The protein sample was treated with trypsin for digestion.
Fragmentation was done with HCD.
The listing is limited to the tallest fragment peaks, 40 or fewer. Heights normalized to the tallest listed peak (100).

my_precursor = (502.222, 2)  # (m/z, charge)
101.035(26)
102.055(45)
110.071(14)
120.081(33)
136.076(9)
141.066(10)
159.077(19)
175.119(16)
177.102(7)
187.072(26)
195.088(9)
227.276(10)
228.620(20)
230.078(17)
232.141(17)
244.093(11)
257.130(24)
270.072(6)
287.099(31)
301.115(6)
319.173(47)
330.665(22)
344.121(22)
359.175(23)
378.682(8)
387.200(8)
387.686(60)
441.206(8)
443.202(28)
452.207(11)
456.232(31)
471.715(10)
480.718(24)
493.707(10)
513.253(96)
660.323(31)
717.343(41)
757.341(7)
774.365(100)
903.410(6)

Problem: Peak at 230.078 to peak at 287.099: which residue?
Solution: The spacing of 57.021 matches glycine (G), whose residue mass is 57.021.

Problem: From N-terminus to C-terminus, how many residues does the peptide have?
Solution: 10 amino acid residues.

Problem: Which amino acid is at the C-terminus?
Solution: Arginine, i.e. R.

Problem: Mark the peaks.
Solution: 175.119 [y1 +R]; 232.141 [y2 +G]; 319.173 [y3 +S]; 456.232 [y4 +H]; 513.253 [y5 +G]; 257.130 [y5++]; 660.323 [y6 +F]; 330.665 [y6++]; 717.343 [y7 +G]; 359.175 [y7++]; 774.365 [y8 +G]; 387.686 [y8++]; 903.410 [y9 +E]; 452.207 [y9++]; 101.035 [b1 +[Carbamyl]-G]; 230.078 [b2 +E]; 287.099 [b3 +G]; 344.121 [b4 +G]; 757.341 [y8-NH3]; 378.682 [y8-H2O++]; 443.202 [y9-H2O++]; 493.707 [precursor-NH3++]; 159.077 [internal EG-CO]; 187.072 [internal EG]; 195.088 [internal GH]; 244.093 [internal EGG]; 102.055 [Imm-E]; 110.071 [Imm-H]; 120.081 [Imm-F]

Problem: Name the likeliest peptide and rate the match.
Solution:
#1 [Carbamyl]-GEGGFGHSGR (confidence 0.90)

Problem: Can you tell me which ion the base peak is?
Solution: m/z: 774.365 | Ion: y8 | Description: the last 8 residues (GGFGHSGR), charge 1+